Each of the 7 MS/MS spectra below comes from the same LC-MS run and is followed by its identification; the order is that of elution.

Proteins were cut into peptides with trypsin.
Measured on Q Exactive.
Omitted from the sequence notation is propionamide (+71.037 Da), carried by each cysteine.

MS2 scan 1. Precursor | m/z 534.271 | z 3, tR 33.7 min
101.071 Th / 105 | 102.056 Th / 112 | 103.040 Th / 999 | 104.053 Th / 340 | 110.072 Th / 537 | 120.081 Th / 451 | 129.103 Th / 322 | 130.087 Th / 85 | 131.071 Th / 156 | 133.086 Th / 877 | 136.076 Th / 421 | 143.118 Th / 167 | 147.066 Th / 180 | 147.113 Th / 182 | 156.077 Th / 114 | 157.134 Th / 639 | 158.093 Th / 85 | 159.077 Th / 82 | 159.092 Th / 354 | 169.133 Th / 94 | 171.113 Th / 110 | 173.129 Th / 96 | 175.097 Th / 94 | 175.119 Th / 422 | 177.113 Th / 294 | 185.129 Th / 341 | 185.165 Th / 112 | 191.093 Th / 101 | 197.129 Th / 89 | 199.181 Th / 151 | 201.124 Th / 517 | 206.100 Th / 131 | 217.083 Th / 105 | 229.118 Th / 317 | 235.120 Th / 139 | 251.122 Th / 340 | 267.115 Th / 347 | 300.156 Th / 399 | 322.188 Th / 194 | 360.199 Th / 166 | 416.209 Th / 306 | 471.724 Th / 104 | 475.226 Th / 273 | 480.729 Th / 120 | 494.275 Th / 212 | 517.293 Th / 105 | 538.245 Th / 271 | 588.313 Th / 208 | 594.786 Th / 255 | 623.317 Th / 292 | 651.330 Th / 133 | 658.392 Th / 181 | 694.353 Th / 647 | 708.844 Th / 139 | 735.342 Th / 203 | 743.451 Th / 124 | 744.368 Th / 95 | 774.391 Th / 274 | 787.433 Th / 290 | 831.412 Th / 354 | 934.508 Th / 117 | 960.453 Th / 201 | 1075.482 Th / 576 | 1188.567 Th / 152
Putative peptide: LADLIDEHAETFAR
ID confidence: confident
Lower-ranked matches: none found
Modifications: none
Backbone bonds with an ion: 11 of 13
Matched peaks: y_1 +R at 175.119, y_4 +TFA at 494.275, y_5 +E at 623.317, y_6 +A at 694.353, y_7 +H at 831.412, y_7 2+ at 416.209, y_8 +E at 960.453, y_8 2+ at 480.729, y_9 +D at 1075.482, y_9 2+ at 538.245, y_10 +I at 1188.567, y_10 2+ at 594.786, y_11 2+ +L at 651.330, y_12 2+ +D at 708.844, y_13 2+ +A at 744.368, b_2 +LA at 185.129, b_3 +D at 300.156, y_1-NH3 at 158.093, y_8-H2O 2+ at 471.724, a_2 at 157.134, int. DL-CO at 201.124, int. DL at 229.118, Imm-E at 102.056, Imm-H at 110.072, Imm-F at 120.081

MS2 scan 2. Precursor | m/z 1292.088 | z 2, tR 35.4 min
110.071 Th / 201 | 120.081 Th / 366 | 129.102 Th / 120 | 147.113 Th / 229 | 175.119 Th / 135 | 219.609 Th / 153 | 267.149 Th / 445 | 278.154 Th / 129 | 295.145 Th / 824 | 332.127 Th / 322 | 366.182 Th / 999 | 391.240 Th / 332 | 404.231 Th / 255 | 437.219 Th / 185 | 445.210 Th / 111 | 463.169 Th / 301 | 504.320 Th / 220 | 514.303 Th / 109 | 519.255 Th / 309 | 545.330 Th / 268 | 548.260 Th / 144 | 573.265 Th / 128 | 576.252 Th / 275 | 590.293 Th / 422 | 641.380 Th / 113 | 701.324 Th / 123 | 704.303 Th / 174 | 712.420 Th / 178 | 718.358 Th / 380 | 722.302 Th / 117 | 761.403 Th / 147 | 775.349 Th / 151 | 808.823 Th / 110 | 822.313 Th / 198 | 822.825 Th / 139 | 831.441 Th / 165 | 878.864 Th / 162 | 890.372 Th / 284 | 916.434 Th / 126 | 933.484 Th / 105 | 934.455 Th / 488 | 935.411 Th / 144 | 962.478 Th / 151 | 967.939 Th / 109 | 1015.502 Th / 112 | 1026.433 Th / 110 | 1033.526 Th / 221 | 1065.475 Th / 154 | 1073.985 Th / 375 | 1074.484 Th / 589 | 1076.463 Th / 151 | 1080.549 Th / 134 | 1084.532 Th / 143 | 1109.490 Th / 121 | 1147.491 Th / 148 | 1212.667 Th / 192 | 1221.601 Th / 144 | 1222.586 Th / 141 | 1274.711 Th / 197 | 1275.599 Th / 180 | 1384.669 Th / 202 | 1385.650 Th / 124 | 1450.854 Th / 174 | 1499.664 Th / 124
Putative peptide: FFAAPDNGTYDYHQEDAHILMK
ID confidence: confident
Lower-ranked matches: none found
Modifications: none
Backbone bonds with an ion: 14 of 21
Matched peaks: y_1 +K at 147.113, y_2 +M at 278.154, y_3 +L at 391.240, y_4 +I at 504.320, y_5 +H at 641.380, y_6 +A at 712.420, y_9 +QED at 1084.532, y_10 +H at 1221.601, y_11 +Y at 1384.669, y_16 2+ at 967.939, y_18 2+ +PD at 1073.985, y_19 2+ +A at 1109.490, b_2 +FF at 295.145, b_3 +A at 366.182, b_4 +A at 437.219, b_15 2+ at 878.864, y_1-H2O at 129.102, y_18-NH3 2+ at 1065.475, a_2 at 267.149, Imm-H at 110.071, Imm-F at 120.081, y_18 2+ isotope at 1074.484

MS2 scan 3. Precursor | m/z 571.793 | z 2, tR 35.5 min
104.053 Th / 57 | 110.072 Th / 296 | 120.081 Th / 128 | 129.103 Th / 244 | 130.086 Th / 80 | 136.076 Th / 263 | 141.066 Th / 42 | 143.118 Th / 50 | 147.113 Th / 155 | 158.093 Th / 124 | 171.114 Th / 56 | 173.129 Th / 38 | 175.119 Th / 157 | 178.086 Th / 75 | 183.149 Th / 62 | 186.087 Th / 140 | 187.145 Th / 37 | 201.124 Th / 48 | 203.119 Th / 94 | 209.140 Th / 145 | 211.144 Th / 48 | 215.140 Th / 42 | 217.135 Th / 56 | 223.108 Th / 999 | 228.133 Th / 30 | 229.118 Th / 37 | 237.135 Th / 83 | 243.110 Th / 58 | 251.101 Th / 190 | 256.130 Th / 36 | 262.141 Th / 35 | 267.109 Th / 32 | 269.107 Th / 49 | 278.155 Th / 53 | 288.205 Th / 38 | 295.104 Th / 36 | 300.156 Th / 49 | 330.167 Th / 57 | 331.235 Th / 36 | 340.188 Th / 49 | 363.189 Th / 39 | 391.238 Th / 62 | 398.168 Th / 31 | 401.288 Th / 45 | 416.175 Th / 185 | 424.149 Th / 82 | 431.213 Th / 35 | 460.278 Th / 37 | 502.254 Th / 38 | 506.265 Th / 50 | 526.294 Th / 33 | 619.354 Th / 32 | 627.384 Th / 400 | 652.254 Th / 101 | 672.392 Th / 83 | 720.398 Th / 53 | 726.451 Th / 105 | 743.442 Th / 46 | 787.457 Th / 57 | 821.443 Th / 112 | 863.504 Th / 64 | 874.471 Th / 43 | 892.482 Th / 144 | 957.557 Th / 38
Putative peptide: SYATTLDLMK
ID confidence: confident
Lower-ranked matches: none found
Modifications: none
Backbone bonds with an ion: 8 of 9
Matched peaks: y_1 +K at 147.113, y_2 +M at 278.155, y_3 +L at 391.238, y_4 +D at 506.265, y_5 +L at 619.354, y_6 +T at 720.398, y_7 +T at 821.443, y_8 +A at 892.482, b_2 +SY at 251.101, y_1-H2O at 129.103, y_1-NH3 at 130.086, y_8-H2O at 874.471, a_2 at 223.108, int. TLD at 330.167, int. TTLD at 431.213, Imm-M at 104.053, Imm-Y at 136.076

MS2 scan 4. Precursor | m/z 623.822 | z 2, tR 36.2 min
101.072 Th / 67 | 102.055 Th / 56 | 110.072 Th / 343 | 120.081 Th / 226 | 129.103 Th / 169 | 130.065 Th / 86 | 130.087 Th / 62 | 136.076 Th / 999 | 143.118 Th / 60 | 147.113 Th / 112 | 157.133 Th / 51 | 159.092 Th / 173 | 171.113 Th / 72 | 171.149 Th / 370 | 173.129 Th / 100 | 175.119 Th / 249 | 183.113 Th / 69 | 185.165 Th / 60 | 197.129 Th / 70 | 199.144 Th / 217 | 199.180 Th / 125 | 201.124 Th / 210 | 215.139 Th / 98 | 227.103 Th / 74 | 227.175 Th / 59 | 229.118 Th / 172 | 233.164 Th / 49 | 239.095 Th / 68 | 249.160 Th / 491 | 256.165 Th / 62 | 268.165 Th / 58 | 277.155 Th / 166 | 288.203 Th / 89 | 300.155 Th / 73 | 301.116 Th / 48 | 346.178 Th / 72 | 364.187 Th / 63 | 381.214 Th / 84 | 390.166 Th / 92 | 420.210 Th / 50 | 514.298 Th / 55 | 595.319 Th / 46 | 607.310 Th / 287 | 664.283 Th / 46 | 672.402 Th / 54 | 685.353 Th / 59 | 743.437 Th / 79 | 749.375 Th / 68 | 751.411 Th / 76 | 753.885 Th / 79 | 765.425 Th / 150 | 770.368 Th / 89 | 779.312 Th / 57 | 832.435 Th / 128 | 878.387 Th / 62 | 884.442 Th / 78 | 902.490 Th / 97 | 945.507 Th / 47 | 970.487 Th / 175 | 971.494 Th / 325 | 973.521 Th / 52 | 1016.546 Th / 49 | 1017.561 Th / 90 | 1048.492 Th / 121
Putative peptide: VVGLVDECWR
ID confidence: fairly confident
Lower-ranked matches: none found
Modifications: only the fixed ones
Backbone bonds with an ion: 6 of 9
Matched peaks: y_1 +R at 175.119, y_4 +ECW at 664.283, y_5 +D at 779.312, y_5 2+ at 390.166, y_6 +V at 878.387, y_8 +GL at 1048.492, b_2 +VV at 199.144, b_3 +G at 256.165, a_2 at 171.149, Imm-E at 102.055, Imm-W at 159.092

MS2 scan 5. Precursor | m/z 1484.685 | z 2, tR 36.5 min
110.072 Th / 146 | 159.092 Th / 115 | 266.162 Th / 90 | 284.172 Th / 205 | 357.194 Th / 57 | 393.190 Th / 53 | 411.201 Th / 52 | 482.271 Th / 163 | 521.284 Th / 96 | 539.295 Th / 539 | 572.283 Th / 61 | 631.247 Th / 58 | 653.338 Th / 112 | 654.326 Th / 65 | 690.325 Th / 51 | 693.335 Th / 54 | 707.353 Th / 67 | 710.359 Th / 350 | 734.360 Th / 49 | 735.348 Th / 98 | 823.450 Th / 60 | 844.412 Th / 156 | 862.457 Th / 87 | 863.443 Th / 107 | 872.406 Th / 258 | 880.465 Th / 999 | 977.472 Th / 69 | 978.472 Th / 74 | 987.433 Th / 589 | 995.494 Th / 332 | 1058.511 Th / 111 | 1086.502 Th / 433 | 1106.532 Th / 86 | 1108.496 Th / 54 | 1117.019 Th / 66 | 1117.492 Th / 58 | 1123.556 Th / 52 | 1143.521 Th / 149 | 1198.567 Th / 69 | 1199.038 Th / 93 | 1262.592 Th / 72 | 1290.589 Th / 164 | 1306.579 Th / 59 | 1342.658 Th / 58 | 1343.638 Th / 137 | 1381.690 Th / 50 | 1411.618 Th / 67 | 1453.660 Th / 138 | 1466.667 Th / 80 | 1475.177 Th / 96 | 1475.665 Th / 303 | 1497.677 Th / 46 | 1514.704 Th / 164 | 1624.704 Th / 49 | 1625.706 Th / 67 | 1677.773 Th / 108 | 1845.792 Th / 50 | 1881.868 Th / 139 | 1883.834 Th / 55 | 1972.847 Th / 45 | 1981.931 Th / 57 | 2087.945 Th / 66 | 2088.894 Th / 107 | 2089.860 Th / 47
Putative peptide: LGWSQYHDTGFYGNGYQNGIGNGPTHK
ID confidence: fairly confident
Lower-ranked matches: none found
Modifications: none
Backbone bonds with an ion: 14 of 26
Matched peaks: y_2 +HK at 284.172, y_4 +PT at 482.271, y_5 +G at 539.295, y_6 +N at 653.338, y_7 +G at 710.359, y_8 +I at 823.450, y_9 +G at 880.465, y_13 at 1342.658, y_19 at 1981.931, y_22 2+ +YHD at 1199.038, y_24 2+ +SQ at 1306.579, b_3 +LGW at 357.194, b_5 +SQ at 572.283, b_6 +Y at 735.348, b_7 +H at 872.406, b_8 +D at 987.433, b_18 at 2088.894, b_26 2+ at 1411.618, y_2-H2O at 266.162, y_5-H2O at 521.284, y_7-NH3 at 693.335, y_9-H2O at 862.457, y_9-NH3 at 863.443, y_10-NH3 at 977.472, y_21-H2O 2+ at 1108.496, a_6 at 707.353, a_7 at 844.412, precursor-H2O 2+ at 1475.665, int. GPTH at 393.190, Imm-H at 110.072, Imm-W at 159.092, y_10-NH3 isotope at 978.472

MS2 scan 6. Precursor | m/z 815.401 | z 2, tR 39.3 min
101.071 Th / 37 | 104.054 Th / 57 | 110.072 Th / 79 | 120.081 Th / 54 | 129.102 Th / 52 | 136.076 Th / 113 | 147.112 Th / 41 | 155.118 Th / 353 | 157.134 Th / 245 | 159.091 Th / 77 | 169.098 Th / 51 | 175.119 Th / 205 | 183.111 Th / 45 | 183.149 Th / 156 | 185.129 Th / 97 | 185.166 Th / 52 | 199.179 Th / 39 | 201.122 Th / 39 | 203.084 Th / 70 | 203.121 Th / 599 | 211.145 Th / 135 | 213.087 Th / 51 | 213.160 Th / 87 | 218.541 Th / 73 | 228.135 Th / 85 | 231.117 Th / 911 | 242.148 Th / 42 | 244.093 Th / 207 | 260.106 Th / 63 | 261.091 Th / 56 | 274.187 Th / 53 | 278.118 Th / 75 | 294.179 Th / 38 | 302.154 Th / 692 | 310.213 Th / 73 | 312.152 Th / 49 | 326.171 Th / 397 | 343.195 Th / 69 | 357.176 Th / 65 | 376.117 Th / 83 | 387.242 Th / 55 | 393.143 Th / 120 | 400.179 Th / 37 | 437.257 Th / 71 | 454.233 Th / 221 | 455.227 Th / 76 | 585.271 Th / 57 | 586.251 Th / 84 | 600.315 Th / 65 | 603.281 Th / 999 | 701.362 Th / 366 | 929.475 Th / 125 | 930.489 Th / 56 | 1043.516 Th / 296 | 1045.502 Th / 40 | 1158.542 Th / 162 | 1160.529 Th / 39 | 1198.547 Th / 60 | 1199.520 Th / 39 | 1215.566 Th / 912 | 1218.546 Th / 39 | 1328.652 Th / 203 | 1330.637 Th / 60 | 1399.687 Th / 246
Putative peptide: VMAIGDNIDTYYVR
ID confidence: confident
Lower-ranked matches: none found
Modifications: none
Backbone bonds with an ion: 10 of 13
Matched peaks: y_1 +R at 175.119, y_2 +V at 274.187, y_4 +YY at 600.315, y_5 +T at 701.362, y_7 +ID at 929.475, y_8 +N at 1043.516, y_9 +D at 1158.542, y_10 +G at 1215.566, y_11 +I at 1328.652, y_12 +A at 1399.687, b_2 +VM at 231.117, b_3 +A at 302.154, y_10-NH3 at 1198.547, a_2 at 203.121, int. AI-CO at 157.134, int. AI at 185.129, int. MA at 203.084, int. NI at 228.135, int. AIG at 242.148, int. AIGD at 357.176, Imm-M at 104.054, Imm-Y at 136.076

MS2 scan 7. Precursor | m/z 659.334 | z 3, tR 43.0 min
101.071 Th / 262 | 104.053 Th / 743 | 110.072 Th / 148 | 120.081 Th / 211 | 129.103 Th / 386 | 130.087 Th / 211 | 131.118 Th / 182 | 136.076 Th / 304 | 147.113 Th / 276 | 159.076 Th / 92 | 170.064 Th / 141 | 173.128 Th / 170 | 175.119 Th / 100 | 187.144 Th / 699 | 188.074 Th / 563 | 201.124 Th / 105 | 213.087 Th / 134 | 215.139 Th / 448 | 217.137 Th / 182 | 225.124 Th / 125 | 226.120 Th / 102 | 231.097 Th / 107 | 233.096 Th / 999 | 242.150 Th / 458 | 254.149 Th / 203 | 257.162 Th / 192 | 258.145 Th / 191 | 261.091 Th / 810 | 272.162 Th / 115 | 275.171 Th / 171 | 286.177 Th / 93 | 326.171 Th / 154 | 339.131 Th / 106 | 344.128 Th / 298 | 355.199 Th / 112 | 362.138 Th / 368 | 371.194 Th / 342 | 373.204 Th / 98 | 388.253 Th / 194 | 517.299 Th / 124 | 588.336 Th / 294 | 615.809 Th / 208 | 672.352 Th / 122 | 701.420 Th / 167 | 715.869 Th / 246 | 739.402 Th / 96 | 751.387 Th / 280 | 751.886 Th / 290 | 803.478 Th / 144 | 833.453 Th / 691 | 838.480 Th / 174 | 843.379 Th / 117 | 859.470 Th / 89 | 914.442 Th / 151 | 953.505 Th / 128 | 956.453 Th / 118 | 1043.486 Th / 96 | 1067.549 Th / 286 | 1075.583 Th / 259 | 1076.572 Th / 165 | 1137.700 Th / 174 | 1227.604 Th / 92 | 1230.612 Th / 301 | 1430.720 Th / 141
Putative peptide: METLASLYNDHLAELQK
ID confidence: confident
Lower-ranked matches: none found
Modifications: none
Backbone bonds with an ion: 15 of 16
Matched peaks: y_1 +K at 147.113, y_2 +Q at 275.171, y_3 +L at 388.253, y_4 +E at 517.299, y_5 +A at 588.336, y_6 +L at 701.420, y_7 +H at 838.480, y_8 +D at 953.505, y_9 +N at 1067.549, y_10 +Y at 1230.612, y_10 2+ at 615.809, y_11 2+ +L at 672.352, y_12 +S at 1430.720, y_12 2+ at 715.869, y_13 2+ +A at 751.387, b_2 +ME at 261.091, b_3 +T at 362.138, y_1-H2O at 129.103, y_1-NH3 at 130.087, y_2-H2O at 257.162, y_2-NH3 at 258.145, b_3-H2O at 344.128, a_2 at 233.096, int. AS at 159.076, int. SL-CO at 173.128, int. TL-CO at 187.144, int. SL at 201.124, int. ET-H2O at 213.087, int. TL at 215.139, int. ET at 231.097, int. LQ at 242.150, int. LAS-H2O at 254.149, int. LAS at 272.162, int. TLA at 286.177, int. ELQ at 371.194, Imm-Q at 101.071, Imm-M at 104.053, Imm-H at 110.072, Imm-Y at 136.076, y_13 2+ isotope at 751.886